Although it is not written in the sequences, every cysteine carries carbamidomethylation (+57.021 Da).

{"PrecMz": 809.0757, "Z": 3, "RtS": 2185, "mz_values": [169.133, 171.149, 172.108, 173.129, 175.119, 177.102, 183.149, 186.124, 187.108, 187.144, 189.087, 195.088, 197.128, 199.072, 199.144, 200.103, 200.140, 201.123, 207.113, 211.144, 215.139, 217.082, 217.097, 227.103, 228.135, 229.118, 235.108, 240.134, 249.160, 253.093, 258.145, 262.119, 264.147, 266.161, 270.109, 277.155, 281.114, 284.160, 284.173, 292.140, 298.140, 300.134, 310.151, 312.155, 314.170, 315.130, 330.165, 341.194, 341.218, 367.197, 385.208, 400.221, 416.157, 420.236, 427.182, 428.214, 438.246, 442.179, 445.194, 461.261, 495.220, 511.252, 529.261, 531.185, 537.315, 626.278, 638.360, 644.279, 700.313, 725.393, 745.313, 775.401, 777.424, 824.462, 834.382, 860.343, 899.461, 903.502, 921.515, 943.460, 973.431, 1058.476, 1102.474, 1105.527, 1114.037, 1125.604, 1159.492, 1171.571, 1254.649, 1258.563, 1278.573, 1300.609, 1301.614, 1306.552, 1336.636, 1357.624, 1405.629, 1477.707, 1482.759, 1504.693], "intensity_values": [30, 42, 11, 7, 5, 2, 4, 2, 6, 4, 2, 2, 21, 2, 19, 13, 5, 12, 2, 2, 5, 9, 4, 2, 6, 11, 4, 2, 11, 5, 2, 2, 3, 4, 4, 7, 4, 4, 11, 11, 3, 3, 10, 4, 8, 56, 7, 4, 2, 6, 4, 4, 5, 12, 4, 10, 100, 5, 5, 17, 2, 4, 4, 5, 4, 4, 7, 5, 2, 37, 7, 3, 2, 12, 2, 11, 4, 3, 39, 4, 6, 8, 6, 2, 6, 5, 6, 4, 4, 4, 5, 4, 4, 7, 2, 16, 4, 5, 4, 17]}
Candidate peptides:
#1 VVDTLDYHDIEGFPVSTVPGHK [99%]
PTMs: none; Elemental formula: C110H165N27O35; Error: +3.8 ppm; Intensity explained: 66%; Backbone bonds with an ion: 15 of 21; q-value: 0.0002; Observed mass: 2424.205 Da
Peak assignments: y2 284.17, y3 341.19, y4 438.25, y5 537.32, y6 638.36, y7 725.39, y8 824.46, y9 921.52, y9 2+ 461.26, y11 1125.60, y12 1254.65, y14 1482.76, y20 2+ 1114.04, b2 199.14, b3 314.17, b8 943.46, b9 1058.48, b10 1171.57, b11 1300.61, b12 1357.62, b13 1504.69, y2-H2O 266.16, y4-H2O 420.24, y9-H2O 903.50, y20-NH3 2+ 1105.53, a2 171.15, internal PV-CO 169.13, internal TV-CO 173.13, internal VS 187.11, internal TL-CO 187.14, internal ST 189.09, internal GH 195.09, internal PV 197.13, internal DT-H2O 199.07, internal TV 201.12, internal TL 215.14, internal DT 217.08, internal LD 229.12, internal HD 253.09, internal PVS 284.16, internal PGH 292.14, internal DTL-H2O 312.16, internal DTL 330.17, internal PVST 385.21, internal DYH 416.16, internal DTLD 445.19, internal HDIE 495.22, internal DYHD 531.19, b11 isotope 1301.61

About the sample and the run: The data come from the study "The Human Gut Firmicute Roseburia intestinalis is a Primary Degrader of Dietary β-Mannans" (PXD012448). Sampled organism(s): Roseburia intestinalis L1-82. Experimental condition: strain: L1-82; genome: PRJNA30005; medium: YCFA with 0.5% acetylated galactoglucomannan; time: mid-exponential phase. Digestion of the proteins employed trypsin. Note that the data were acquired on Q Exactive with HCD fragmentation.